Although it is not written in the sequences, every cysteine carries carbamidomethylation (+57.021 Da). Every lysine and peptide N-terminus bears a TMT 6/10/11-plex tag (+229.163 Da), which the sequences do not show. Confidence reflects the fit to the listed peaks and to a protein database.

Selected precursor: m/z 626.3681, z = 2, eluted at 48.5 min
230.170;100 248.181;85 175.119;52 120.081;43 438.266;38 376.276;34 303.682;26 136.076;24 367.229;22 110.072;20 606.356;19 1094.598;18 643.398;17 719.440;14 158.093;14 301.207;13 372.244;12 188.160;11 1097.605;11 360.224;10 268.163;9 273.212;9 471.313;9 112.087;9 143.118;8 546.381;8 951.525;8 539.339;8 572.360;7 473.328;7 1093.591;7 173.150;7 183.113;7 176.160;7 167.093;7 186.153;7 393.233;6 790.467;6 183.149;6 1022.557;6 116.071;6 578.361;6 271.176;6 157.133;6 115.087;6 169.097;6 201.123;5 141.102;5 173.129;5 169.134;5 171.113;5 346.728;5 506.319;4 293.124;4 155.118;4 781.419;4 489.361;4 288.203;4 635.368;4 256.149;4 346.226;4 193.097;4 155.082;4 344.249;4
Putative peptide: AAVTAFSSLR
Estimated confidence: very strong, 99%
Mods: only the fixed ones | Precursor mass error: +2.5 ppm | Explained intensity: 37% | Bond coverage: 8 of 9 | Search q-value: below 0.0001 | Taxon: Synechococcus elongatus | Neutral mass: 1250.722 Da
Labelled peaks: cleaved tag = 230.170, y1 = 175.119, Imm-F = 120.081, b5 = 643.398, y1-NH3 = 158.093, b1 = 301.207, b2 = 372.244, a1 = 273.212, b3 = 471.313, Imm-R-NH3 = 112.087, y9 = 951.525, b4 = 572.360, b6 = 790.467, y2-NH3 = 271.176, y7 = 781.419, y2 = 288.203, a2 = 344.249

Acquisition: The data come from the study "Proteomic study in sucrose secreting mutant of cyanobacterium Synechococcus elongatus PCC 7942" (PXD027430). The sample material stems from Synechococcus elongatus PCC 7942 = FACHB-805. Sample details: strain: PCC 7942. Proteins were subjected to digestion with trypsin. Which instrument? Q Exactive HF.